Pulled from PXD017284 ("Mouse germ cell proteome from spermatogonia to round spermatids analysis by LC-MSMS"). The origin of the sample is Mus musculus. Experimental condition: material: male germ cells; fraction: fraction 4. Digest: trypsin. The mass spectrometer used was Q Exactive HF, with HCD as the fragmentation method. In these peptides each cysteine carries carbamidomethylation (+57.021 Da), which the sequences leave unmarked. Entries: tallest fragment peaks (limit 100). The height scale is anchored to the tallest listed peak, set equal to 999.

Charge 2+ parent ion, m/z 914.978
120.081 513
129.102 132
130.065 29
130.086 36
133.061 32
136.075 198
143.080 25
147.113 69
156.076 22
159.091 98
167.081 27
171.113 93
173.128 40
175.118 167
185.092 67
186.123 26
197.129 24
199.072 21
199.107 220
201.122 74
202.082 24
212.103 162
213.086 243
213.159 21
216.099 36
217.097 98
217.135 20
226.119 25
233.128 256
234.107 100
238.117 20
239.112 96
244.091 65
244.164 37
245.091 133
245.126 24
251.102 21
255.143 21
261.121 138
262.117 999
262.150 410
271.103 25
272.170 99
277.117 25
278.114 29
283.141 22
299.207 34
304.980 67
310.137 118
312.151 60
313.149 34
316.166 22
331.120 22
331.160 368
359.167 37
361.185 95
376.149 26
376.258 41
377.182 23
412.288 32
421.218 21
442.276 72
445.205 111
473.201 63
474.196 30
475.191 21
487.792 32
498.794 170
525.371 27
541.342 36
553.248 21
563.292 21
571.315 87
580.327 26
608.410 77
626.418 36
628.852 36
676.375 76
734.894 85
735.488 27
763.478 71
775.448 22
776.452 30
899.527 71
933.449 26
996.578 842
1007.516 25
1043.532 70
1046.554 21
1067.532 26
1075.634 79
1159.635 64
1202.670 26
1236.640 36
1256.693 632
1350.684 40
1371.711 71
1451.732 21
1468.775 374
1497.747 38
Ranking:
- FNVPDPYPGSTLVGLPR	99%
Mods: none
Theoretical neutral mass: 1827.9519 Da
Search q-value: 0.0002
From protein: G patch domain-containing protein 1 (Gpatch1, Q9DBM1)
Location: 623-639
Taxon: Mus musculus
Annotated peaks: 120.08 F immonium, 136.08 Y immonium, 171.11 int(GL), 175.12 y1, 185.09 int(PD-28), 197.13 int(VP), 213.09 int(PD), 213.16 int(LV), 233.13 int(PY-28), 245.09 b2-17, 255.14 y2-17, 261.12 int(PY), 262.12 b2, 272.17 y2, 310.14 int(PDP), 361.19 b3, 376.15 int(DPY), 442.28 y4, 473.20 int(PDPY), 498.79 y10(2+), 541.34 y5, 571.32 y11-18(2+), 580.33 y11(2+), 628.85 y12(2+), 734.89 y14(2+), 899.53 y9, 996.58 y10, 1159.64 y11, 1256.69 y12, 1371.71 y13, 1468.78 y14